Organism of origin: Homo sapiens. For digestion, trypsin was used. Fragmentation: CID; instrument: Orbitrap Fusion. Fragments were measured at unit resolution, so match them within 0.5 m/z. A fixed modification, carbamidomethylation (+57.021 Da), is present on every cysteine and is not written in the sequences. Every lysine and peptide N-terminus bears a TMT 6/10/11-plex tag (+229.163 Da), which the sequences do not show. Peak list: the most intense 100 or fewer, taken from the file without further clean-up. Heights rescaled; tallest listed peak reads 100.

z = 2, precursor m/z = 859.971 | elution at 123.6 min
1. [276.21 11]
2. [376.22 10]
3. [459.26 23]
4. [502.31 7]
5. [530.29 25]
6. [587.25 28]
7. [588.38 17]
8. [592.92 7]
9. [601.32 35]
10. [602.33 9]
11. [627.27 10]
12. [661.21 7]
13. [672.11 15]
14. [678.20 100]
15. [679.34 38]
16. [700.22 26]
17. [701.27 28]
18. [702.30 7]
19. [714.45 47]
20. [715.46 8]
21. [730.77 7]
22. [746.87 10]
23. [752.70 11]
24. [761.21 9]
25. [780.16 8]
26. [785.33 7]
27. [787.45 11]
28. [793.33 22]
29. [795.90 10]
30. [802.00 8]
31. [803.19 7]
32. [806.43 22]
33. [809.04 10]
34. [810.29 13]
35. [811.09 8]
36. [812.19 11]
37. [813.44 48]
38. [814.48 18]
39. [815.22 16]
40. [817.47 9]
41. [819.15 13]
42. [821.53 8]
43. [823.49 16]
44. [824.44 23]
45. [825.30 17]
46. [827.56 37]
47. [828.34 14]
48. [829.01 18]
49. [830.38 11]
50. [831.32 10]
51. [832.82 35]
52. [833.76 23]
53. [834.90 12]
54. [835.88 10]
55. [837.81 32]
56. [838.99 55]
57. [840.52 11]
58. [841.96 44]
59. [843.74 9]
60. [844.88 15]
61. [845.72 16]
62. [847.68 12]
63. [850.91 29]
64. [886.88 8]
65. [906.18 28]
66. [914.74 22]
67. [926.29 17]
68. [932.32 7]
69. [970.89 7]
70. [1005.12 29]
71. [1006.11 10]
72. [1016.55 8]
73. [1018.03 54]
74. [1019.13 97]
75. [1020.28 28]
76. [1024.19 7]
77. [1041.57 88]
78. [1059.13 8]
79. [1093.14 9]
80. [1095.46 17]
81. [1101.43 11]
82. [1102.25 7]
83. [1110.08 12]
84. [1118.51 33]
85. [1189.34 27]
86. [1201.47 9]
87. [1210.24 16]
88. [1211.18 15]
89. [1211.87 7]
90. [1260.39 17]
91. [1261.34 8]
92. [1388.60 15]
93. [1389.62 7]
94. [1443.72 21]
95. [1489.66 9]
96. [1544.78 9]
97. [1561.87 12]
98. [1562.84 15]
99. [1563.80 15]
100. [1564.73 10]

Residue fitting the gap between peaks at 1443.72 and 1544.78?
That is a gap of 101.06, so it matches threonine (T) (residue mass 101.05).

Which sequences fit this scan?
1. TQAALVLDCLETR: 0.99

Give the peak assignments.
276.21 y(2)+; 459.26 b(2)+; 502.31 a(3)+; 530.29 b(3)+; 601.32 b(4)+; 602.33 b(4)+ isotope; 661.21 y(5)-NH3+; 678.20 y(5)+; 679.34 y(5)+ isotope; 714.45 b(5)+; 715.46 b(5)+ isotope; 785.33 a(6)+; 793.33 y(6)+; 813.44 b(6)+; 814.48 b(6)+ isotope; 850.91 prec-H2O++; 906.18 y(7)+; 1041.57 b(8)+; 1118.51 y(9)+; 1201.47 b(9)+; 1388.60 y(12)+; 1389.62 y(12)+ isotope; 1443.72 b(11)+; 1544.78 b(12)+

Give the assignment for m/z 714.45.
The m/z 714.45 peak is b(5)+, meaning the first 5 residues (TQAAL), charge 1+.